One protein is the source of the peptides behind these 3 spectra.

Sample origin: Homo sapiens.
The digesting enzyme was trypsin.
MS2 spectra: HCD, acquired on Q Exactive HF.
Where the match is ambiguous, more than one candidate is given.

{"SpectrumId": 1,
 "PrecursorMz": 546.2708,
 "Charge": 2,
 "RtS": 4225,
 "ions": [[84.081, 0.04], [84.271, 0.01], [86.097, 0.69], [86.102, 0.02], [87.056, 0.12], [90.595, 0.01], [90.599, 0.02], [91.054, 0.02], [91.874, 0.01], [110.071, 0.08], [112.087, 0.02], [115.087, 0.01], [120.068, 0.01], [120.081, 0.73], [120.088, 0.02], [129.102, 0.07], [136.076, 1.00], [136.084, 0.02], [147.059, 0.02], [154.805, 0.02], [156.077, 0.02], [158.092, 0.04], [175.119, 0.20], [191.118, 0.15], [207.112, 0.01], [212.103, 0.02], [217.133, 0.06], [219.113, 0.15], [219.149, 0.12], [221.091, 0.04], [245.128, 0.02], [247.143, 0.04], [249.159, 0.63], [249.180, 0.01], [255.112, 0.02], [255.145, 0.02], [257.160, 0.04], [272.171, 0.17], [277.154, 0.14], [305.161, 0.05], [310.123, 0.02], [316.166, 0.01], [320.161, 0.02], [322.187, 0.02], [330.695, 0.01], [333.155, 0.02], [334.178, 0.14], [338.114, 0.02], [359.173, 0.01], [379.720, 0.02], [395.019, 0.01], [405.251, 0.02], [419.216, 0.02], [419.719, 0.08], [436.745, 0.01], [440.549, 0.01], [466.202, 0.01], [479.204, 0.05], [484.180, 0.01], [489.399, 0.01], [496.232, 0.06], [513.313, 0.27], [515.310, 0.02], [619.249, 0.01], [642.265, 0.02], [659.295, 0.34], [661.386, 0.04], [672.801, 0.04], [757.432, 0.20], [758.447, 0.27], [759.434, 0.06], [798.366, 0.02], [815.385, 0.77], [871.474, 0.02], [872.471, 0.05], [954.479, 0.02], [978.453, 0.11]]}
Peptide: LYGVYC[+71.0371]FR
Reliability: confident, 99%
Annotated peaks: y1 +R = 175.119; y2 +F = 322.187; y3 +C[+71.0371] = 496.232; y4 +Y = 659.295; y6 +GV = 815.385; y7 +Y = 978.453; b2 +LY = 277.154; b3 +G = 334.178; y1-NH3 = 158.092; y2-NH3 = 305.161; y3-NH3 = 479.204; y4-NH3 = 642.265; y6-NH3 = 798.366; b3-H2O = 316.166; a2 = 249.159; internal YG = 221.091; internal YC[+71.0371]-CO = 310.123; internal YGV = 320.161; internal YC[+71.0371] = 338.114; immonium L/I = 86.097; immonium R-NH3 = 112.087; immonium F = 120.081; immonium Y = 136.076
Likely also present: FANPFPAAVR, 2+, precursor 545.30. Ions: b2 = 219.113; b3 = 333.155; y5 = 513.313; y7 = 757.432; y8 = 871.474

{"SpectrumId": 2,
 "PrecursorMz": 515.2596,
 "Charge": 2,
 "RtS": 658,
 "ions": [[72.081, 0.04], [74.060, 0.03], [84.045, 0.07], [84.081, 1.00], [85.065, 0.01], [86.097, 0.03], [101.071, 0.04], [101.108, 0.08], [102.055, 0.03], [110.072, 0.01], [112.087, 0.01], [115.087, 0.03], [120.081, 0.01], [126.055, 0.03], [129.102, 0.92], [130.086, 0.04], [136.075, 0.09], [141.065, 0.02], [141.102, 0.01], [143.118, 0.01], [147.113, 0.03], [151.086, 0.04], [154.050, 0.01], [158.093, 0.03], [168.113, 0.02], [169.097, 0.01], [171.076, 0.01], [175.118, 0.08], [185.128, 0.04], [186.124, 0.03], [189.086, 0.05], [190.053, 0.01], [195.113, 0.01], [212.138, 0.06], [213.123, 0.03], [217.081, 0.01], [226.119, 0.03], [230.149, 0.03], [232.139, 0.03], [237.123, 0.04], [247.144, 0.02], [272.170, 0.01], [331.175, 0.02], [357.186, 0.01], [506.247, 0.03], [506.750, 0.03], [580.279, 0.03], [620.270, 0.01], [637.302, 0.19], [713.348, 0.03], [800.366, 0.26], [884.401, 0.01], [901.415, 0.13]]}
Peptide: KTYGGYQGR
Reliability: confident, 99%
Annotated peaks: y1 +R = 175.118; y2 +G = 232.139; y5 +GYQ = 580.279; y6 +G = 637.302; y7 +Y = 800.366; y8 +T = 901.415; b2 +KT = 230.149; y1-NH3 = 158.093; y6-NH3 = 620.270; b2-H2O = 212.138; b2-NH3 = 213.123; a1 = 101.108; prec-H2O++ = 506.247; immonium T = 74.060; immonium Q-NH3 = 84.045; immonium K-NH3 = 84.081; immonium Q = 101.071; immonium R-NH3 = 112.087; immonium Y = 136.075; prec-H2O++ M+1 = 506.750

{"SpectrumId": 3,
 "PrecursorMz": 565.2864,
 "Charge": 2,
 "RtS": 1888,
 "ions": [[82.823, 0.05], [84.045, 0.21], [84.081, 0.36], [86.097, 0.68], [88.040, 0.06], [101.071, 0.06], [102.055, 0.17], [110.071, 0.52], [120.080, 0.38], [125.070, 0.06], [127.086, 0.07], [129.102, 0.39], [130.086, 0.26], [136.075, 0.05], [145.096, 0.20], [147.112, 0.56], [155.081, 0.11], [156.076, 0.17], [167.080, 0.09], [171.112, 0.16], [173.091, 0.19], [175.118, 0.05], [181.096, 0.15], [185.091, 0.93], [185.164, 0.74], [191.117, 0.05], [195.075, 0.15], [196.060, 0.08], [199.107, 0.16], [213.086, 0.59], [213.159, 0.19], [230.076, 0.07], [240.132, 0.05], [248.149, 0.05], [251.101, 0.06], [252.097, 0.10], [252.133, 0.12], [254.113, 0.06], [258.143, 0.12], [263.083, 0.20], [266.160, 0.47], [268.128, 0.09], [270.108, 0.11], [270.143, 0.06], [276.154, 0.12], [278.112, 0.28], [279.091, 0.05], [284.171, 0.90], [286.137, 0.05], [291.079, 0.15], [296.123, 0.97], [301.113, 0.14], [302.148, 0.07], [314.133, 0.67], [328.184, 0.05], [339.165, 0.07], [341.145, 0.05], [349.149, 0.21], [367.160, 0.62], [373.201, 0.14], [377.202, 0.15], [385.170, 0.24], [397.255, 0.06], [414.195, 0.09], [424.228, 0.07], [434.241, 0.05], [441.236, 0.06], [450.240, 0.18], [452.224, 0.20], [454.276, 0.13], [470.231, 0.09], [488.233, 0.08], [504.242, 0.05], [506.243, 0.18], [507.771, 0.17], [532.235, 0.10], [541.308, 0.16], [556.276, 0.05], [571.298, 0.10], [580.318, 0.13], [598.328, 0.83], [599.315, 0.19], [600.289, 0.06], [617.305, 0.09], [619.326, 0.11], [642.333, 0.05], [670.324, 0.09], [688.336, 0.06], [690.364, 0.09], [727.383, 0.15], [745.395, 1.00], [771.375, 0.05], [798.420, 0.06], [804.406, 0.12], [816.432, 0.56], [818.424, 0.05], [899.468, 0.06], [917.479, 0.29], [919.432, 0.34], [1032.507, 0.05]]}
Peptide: DPTAFGSGIHK
Reliability: confident, 99%
Annotated peaks: y1 +K = 147.112; y2 +H = 284.171; y3 +I = 397.255; y4 +G = 454.276; y5 +S = 541.308; y6 +G = 598.328; y7 +F = 745.395; y7++ = 373.201; y8 +A = 816.432; y9 +T = 917.479; y10++ +P = 507.771; b2 +DP = 213.086; b3 +T = 314.133; b4 +A = 385.170; b5 +F = 532.235; y1-H2O = 129.102; y1-NH3 = 130.086; y2-H2O = 266.160; y6-H2O = 580.318; y7-H2O = 727.383; y8-H2O = 798.420; y9-H2O = 899.468; y9-H2O++ = 450.240; b2-H2O = 195.075; b3-H2O = 296.123; b4-H2O = 367.160; a1 = 88.040; a2 = 185.091; a3 = 286.137; a5 = 504.242; prec-H2O++ = 556.276; internal TA-CO = 145.096; internal TA-H2O = 155.081; internal GI = 171.112; internal TA = 173.091; internal PT-H2O = 181.096; internal PT = 199.107; internal SGI-H2O = 240.132; internal PTA-H2O = 252.133; internal SGI = 258.143; internal PTA = 270.143; internal FGSG = 349.149; immonium K-NH3 = 84.081; immonium L/I = 86.097; immonium H = 110.071; immonium F = 120.080

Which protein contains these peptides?
Hyaluronan and proteoglycan link protein 1 (HAPLN1, P10915).

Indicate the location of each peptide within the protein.
DPTAFGSGIHK (66-76), KTYGGYQGR (103-111), LYGVYCFR (344-351).

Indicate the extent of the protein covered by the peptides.
28 of 354 residues; coverage 8%.